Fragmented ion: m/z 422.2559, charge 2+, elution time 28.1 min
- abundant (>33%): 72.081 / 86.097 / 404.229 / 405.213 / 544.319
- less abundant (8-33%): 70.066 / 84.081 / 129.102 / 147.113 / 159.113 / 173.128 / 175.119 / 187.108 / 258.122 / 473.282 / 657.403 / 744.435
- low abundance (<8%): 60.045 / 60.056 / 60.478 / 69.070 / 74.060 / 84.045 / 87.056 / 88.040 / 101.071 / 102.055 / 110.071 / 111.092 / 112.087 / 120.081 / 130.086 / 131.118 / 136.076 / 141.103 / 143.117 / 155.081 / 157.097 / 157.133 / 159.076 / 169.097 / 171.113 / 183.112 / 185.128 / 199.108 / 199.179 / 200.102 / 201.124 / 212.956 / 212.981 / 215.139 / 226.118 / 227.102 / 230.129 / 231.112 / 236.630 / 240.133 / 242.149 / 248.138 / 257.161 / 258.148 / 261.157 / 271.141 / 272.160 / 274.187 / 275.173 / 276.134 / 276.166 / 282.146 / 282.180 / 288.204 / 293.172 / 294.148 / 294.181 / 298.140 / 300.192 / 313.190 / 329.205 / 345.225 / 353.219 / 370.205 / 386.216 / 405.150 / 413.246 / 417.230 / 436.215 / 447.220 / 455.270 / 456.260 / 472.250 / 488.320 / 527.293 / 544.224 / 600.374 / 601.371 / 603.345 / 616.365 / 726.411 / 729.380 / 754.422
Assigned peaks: 60.045 is Imm-S, 72.081 is Imm-V, 84.045 is Imm-Q-NH3, 86.097 is Imm-L/I, 101.071 is Imm-Q, 112.087 is Imm-R-NH3, 143.117 is internal-AV-CO, 157.133 is internal-IA-CO, 159.113 is a2, 169.097 is b2-H2O, 171.113 is internal-AV, 173.128 is internal-SI-CO, 175.119 is y1, 183.112 is internal-SI-H2O, 185.128 is internal-IA, 187.108 is b2, 200.102 is internal-AQ, 201.124 is internal-SI, 257.161 is y2-NH3, 271.141 is internal-AQA, 272.160 is internal-SIA, 274.187 is y2, 282.180 is b3-H2O, 300.192 is b3, 329.205 is y6²⁺, 345.225 is y3, 353.219 is b4-H2O, 370.205 is internal-AQAV, 413.246 is p-H2O²⁺, 455.270 is y4-H2O, 456.260 is y4-NH3, 473.282 is y4, 527.293 is y5-NH3, 544.319 is y5, 657.403 is y6, 744.435 is y7
Candidates, best first:
  VSIAQAVR | 99%
Elemental formula: C36H66N12O11
Cleavages seen: 7 of 7
Protein: Epiplakin 1 (EPPK1, A0A3Q1LMV9)
Position in protein: 1259-1266
Protein's organism: Bos taurus
Measured neutral mass: 842.497 Da
Residues the ladder does not order: none

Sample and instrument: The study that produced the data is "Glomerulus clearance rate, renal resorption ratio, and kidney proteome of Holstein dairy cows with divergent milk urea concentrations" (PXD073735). Species of origin: Bos taurus. Sample details: strain: German Holstein; material: kidney cortex and medulla; medium: total mixed ration, 15% crude protein. enzyme=trypsin. The instrument was Q Exactive HF.